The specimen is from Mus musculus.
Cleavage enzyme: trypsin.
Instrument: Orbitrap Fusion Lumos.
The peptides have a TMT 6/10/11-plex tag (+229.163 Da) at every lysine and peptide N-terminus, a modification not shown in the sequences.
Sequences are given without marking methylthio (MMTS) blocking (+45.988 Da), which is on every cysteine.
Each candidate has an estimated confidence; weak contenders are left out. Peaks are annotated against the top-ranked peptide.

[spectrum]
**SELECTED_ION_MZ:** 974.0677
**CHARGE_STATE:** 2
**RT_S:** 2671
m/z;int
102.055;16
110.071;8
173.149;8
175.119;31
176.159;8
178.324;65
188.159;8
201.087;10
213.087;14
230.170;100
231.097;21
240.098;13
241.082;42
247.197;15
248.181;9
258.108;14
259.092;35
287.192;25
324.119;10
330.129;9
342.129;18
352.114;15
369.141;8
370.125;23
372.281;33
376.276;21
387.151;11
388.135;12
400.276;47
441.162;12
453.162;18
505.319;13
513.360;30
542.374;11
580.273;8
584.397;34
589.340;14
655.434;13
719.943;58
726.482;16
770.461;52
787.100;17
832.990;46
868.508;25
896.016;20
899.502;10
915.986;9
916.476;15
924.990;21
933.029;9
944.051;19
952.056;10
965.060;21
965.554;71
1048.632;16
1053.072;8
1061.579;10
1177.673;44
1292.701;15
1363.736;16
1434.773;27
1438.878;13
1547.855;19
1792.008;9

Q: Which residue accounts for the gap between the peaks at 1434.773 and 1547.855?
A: Between the peaks lies a gap of 113.082, matching leucine or isoleucine (L/I), for which the residue mass is 113.084.

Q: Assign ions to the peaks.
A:
175.12  y1
1048.63  y8
1177.67  y9
589.34  y9²⁺
1292.70  y10
1363.74  y11
1434.77  y12
1547.86  y13
287.19  b1
400.28  b2
513.36  b3
584.40  b4
655.43  b5
770.46  b6
899.50  b7
372.28  a2
965.06  precursor-H2O²⁺
965.55  precursor-NH3²⁺
258.11  AAD internal
387.15  AADE internal
102.06  immonium E
230.17  tag ion

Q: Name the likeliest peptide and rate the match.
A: GILAADESTGSIAKR (prob. 99%)